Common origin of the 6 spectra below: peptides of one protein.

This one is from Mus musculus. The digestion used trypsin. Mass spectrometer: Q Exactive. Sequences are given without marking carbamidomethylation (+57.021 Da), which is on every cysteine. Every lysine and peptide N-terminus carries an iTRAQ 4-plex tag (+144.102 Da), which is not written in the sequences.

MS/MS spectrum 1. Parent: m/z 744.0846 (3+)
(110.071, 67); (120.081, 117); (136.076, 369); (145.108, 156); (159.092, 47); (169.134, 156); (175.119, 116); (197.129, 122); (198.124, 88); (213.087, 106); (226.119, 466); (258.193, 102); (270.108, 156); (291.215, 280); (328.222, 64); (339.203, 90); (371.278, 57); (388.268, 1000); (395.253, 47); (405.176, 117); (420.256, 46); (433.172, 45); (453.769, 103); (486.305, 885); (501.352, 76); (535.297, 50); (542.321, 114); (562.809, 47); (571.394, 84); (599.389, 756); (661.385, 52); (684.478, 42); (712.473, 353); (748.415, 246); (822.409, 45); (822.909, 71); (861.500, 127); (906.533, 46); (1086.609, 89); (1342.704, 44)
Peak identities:
291.215 y1 +K
388.268 y2 +P
501.352 y3 +L
661.385 y4 +C
748.415 y5 +S
861.500 y6 +I
1086.609 y8 +PQ
258.193 b1 +I
371.278 b2 +I
486.305 b3 +D
599.389 b4 +L
712.473 b5 +I
535.297 y8-NH3^2
571.394 a4
684.478 a5
198.124 int PQ-CO
213.087 int PD
226.119 int PQ
270.108 int PDG
339.203 int PQI
433.172 int PDGY
136.076 immonium Y
145.108 tag ion
Possible identities:
* IIDLIPDGYPQISCLPK (0.99)

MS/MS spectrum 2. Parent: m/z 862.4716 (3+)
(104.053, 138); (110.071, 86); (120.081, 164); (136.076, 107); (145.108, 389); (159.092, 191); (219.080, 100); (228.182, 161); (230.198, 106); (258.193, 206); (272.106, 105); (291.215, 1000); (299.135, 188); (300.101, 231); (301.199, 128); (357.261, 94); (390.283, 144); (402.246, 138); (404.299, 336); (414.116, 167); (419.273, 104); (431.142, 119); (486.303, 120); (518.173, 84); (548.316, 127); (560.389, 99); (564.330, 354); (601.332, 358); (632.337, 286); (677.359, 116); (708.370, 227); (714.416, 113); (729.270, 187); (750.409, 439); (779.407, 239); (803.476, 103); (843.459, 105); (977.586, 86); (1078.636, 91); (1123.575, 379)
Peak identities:
291.215 y1 +K
419.273 y2 +Q
548.316 y3 +E
677.359 y4 +E
1123.575 y8
258.193 b1 +L
357.261 b2 +V
486.303 b3 +E
601.332 b4 +D
714.416 b5 +L
843.459 b6 +E
402.246 y2-NH3
230.198 a1
120.081 immonium F
136.076 immonium Y
145.108 tag ion
Possible identities:
* LVEDLESFLKPYSVEEQK (0.99)

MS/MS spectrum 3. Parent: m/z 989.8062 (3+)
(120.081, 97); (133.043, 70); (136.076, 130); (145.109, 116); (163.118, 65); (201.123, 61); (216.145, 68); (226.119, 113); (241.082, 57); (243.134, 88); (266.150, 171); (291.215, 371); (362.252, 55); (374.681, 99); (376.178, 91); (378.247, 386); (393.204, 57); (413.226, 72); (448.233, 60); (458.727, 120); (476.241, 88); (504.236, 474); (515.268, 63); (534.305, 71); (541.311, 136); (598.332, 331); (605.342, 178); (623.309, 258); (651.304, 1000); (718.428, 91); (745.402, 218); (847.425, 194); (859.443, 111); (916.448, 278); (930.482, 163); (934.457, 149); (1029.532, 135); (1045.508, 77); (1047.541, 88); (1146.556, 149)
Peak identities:
291.215 y1 +K
378.247 y2 +S
541.311 y3 +Y
598.332 y4 +G
745.402 y5 +F
859.443 y6 +N
930.482 y7 +A
1045.508 y8 +D
1146.556 y9 +T
623.309 y10^2 +V
216.145 b1 +A
376.178 b2 +C
504.236 b3 +Q
651.304 b4 +F
847.425 b6 +PV
934.457 b7 +S
1047.541 b8 +L
916.448 b7-H2O
1029.532 b8-H2O
476.241 a3
201.123 int SL
243.134 int LE
120.081 immonium F
133.043 immonium C(cam)
136.076 immonium Y
145.109 tag ion
Possible identities:
* ACQFPVSLLEECSGVTDANFGYSK (0.99)

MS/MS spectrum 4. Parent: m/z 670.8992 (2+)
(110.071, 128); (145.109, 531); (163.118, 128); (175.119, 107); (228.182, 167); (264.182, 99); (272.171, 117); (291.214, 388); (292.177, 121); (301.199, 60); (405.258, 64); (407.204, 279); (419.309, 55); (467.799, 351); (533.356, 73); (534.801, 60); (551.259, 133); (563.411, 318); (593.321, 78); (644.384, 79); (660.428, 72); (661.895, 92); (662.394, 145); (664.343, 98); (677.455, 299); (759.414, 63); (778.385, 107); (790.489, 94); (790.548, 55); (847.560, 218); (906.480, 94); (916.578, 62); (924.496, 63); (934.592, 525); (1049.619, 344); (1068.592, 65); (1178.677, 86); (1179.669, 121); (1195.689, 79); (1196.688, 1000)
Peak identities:
291.214 y1 +K
563.411 y2 +K
677.455 y3 +N
847.560 y5 +GL
934.592 y6 +S
467.799 y6^2
1049.619 y7 +D
292.177 b1 +F
407.204 b2 +D
551.259 b4 +SG
664.343 b5 +L
778.385 b6 +N
660.428 y3-NH3
916.578 y6-H2O
264.182 a1
661.895 prec-H2O^2
145.109 tag ion
662.394 prec-H2O^2 M+1
Possible identities:
* FDSGLNKK (0.99)

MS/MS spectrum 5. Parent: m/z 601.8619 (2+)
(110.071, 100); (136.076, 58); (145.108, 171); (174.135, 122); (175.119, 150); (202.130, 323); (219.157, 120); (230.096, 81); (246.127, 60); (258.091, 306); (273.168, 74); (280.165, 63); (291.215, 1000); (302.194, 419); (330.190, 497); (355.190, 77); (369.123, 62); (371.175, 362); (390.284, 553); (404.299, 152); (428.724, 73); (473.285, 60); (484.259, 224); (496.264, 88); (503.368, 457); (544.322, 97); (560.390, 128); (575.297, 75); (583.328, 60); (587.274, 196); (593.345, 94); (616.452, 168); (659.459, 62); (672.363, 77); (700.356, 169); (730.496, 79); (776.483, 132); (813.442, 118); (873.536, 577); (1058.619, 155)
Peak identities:
291.215 y1 +K
390.284 y2 +V
503.368 y3 +L
616.452 y4 +I
776.483 y5 +C
873.536 y6 +P
202.130 b1 +G
330.190 b2 +Q
587.274 b4 +PC
700.356 b5 +I
813.442 b6 +L
174.135 a1
302.194 a2
672.363 a5
593.345 prec-NH3^2
230.096 int PC-CO
258.091 int PC
371.175 int PCI
484.259 int PCIL
583.328 int PCILV
145.108 tag ion
Possible identities:
* GQPCILVK (0.99)

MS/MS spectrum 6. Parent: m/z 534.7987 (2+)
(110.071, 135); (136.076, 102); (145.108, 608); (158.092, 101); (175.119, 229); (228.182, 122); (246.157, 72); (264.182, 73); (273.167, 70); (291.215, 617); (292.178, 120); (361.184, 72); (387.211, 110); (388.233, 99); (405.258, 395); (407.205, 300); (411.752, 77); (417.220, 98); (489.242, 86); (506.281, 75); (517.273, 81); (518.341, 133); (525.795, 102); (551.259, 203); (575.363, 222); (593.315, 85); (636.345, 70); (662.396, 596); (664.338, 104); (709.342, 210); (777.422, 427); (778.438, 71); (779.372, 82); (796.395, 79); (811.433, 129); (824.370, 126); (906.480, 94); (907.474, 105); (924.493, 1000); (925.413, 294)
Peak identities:
291.215 y1 +K
405.258 y2 +N
518.341 y3 +L
575.363 y4 +G
662.396 y5 +S
777.422 y6 +D
292.178 b1 +F
407.205 b2 +D
551.259 b4 +SG
664.338 b5 +L
388.233 y2-NH3
264.182 a1
636.345 a5
525.795 prec-H2O^2
145.108 tag ion
Possible identities:
* FDSGLNK (0.99)

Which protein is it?
Sodium/potassium-transporting ATPase subunit beta-3 (Atp1b3, P97370).

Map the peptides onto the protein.
LVEDLESFLKPYSVEEQK (106-123), ACQFPVSLLEECSGVTDANFGYSK (143-166), GQPCILVK (167-174), IIDLIPDGYPQISCLPK (178-194), FDSGLNK (236-242), FDSGLNKK (236-243).

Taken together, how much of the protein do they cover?
The peptides include 75 of the 278 residues of the protein (27%).